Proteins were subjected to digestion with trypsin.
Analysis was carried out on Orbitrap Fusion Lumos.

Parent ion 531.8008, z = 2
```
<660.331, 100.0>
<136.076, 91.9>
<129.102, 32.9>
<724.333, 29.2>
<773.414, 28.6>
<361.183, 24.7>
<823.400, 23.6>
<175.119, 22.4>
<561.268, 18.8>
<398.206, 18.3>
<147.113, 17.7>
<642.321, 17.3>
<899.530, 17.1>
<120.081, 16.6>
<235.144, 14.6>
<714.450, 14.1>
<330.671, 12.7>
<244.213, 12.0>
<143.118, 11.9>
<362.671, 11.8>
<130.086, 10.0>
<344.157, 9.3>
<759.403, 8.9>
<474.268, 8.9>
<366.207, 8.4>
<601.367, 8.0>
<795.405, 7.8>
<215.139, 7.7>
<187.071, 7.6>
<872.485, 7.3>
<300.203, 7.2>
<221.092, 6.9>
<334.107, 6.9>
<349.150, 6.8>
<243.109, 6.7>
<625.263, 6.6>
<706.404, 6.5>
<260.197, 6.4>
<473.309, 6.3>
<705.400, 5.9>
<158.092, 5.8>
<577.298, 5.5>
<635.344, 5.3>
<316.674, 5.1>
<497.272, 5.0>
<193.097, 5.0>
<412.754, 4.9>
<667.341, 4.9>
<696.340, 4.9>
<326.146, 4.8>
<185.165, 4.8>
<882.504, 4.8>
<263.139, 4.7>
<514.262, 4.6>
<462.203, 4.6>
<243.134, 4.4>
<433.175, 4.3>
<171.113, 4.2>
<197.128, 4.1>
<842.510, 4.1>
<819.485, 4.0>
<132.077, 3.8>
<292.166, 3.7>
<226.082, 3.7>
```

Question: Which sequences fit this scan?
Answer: YGQLQNVLK (0.99)

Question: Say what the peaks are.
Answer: 129.10 = y1-H2O, 130.09 = y1-NH3, 136.08 = immonium Y, 147.11 = y1, 193.10 = a2, 221.09 = b2, 260.20 = y2, 349.15 = b3, 473.31 = y4, 601.37 = y5, 714.45 = y6, 842.51 = y7, 882.50 = y8-NH3, 899.53 = y8
Probably mixed in: VYKGEM(ox)VLEGIGER [z=3] - 175.12 = y1, 263.14 = b2, 361.18 = y3, 474.27 = y4, 577.30 = b5, 660.33 = y6, 724.33 = b6, 773.41 = y7, 823.40 = b7, 872.49 = y8